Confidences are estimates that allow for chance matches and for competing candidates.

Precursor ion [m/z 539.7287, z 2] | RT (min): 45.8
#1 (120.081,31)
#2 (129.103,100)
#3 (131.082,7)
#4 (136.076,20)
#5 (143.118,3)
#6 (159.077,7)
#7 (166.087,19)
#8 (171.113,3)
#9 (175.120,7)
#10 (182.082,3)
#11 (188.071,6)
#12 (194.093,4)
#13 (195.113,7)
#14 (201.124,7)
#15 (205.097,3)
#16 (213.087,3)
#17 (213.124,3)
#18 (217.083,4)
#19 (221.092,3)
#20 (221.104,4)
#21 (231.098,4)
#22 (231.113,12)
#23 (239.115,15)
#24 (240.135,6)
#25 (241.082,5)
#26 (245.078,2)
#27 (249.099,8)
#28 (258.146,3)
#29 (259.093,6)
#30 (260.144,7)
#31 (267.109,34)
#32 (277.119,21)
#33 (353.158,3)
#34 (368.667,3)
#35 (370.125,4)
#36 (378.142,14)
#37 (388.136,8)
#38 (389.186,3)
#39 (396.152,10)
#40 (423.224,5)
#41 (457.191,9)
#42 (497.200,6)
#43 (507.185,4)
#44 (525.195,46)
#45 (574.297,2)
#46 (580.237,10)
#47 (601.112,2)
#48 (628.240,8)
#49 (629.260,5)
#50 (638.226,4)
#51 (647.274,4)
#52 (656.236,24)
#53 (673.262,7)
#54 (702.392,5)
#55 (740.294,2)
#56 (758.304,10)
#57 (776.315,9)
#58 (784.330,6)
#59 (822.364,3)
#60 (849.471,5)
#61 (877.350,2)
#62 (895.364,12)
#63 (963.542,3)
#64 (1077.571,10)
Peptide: HEEEMKEF
Assignment confidence: secure, 99%
Elemental formula: C46H67N11O17S
Calculated mass: 1077.4437 Da
Mass error: -0.8 ppm
Explained intensity: 52%
Peaks accounted for: y1 at 166.087, y3 at 423.224, b2 at 267.109, b3 at 396.152, b4 at 525.195, b5 at 656.236, b6 at 784.330, b7++ at 457.191, y2-H2O at 277.119, b2-H2O at 249.099, b3-H2O at 378.142, b4-H2O at 507.185, b5-H2O at 638.226, b7-H2O at 895.364, a2 at 239.115, a4 at 497.200, a5 at 628.240, internal EE-CO at 231.098, internal KE-H2O at 240.135, internal EE-H2O at 241.082, internal KE at 258.146, internal EE at 259.093, internal MK at 260.144, internal EEE-H2O at 370.125, internal EEE at 388.136, internal EMK at 389.186, Imm-F at 120.081

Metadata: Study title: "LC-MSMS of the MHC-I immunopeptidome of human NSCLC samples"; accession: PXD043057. The analysed material came from Homo sapiens. Frozen tumor tissue homogenized in CHAPS lysis buffer; MHC I complexes immunoprecipitated with W6/32 antibody beads, acid-eluted, peptides desalted on C18 stage tips; label-free nanoLC-MS/MS (C18, positive mode) on Q Exactive HF or Orbitrap Exploris 480. Note that the peptides were measured with no protease digestion.